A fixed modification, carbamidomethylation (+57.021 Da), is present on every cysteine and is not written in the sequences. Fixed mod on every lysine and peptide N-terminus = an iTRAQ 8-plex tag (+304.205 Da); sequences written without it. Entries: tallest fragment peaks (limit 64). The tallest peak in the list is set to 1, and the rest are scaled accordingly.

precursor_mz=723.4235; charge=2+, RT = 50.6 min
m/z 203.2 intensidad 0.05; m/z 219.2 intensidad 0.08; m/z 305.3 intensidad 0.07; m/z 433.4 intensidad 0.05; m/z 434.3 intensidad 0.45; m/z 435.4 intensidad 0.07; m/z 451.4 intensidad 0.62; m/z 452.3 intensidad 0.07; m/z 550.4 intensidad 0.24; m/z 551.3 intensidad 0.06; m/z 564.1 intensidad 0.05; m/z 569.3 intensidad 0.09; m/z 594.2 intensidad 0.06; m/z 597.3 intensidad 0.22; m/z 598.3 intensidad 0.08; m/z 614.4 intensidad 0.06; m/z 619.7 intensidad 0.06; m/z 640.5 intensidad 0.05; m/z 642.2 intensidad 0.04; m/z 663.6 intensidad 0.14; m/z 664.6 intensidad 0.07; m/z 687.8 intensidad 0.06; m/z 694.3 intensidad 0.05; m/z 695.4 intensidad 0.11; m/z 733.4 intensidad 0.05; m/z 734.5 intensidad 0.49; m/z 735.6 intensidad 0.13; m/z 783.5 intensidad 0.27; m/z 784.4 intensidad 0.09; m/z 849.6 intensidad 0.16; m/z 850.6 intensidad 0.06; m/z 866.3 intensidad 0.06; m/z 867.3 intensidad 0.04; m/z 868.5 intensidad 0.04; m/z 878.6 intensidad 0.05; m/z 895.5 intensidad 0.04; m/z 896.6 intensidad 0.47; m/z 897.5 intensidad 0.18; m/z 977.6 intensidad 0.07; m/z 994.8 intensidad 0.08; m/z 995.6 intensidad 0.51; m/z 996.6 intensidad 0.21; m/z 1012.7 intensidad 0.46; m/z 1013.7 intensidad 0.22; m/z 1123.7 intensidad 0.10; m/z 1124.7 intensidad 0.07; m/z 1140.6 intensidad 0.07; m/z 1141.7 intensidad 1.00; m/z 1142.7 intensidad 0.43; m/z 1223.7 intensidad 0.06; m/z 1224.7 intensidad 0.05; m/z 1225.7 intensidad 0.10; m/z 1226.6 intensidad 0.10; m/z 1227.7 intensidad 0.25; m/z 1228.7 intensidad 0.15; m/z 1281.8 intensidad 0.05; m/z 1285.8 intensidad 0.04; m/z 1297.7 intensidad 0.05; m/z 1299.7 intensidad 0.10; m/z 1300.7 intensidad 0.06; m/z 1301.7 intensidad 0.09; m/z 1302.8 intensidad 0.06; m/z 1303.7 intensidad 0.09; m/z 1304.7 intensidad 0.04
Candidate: EYDALVK
Reliability: 0.99
PTMs: only the fixed ones | Formula: C52[13C]14H108N14[15N]2O19 | Precursor error: -4.3 ppm | Matched intensity: 60% | Backbone bonds with an ion: 6 of 6 | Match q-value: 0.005 | Order taken from the database: none
Identified fragments: 451.4 is y1; 995.6 is b6; 734.5 is y4; 896.6 is b5; 1012.7 is y6; 434.3 is b1; 783.5 is b4; 550.4 is y2; 597.3 is b2; 1013.7 is y6 13C; 996.6 is b6 13C; 897.5 is b5 13C; 849.6 is y5; 663.6 is y3; 735.6 is y4 13C; 784.4 is b4 13C; 569.3 is a2; 598.3 is b2 13C; 994.8 is y6-H2O; 977.6 is b6-H2O; 435.4 is b1 13C; 452.3 is y1 13C; 664.6 is y3 13C; 551.3 is y2 13C; 850.6 is y5 13C; 433.4 is y1-H2O; 694.3 is b3-H2O; 878.6 is b5-H2O; 868.5 is a5

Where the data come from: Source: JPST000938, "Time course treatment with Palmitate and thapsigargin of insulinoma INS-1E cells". Organism of origin: Rattus rattus. Conditions of this sample: material: INS-1E insulinoma cells; strain: INS-1E. Enzymatic digestion was performed using trypsin. How were the spectra acquired? On LTQ Orbitrap Velos, using CID. Fragment masses are of low resolution, good to about 0.5 m/z.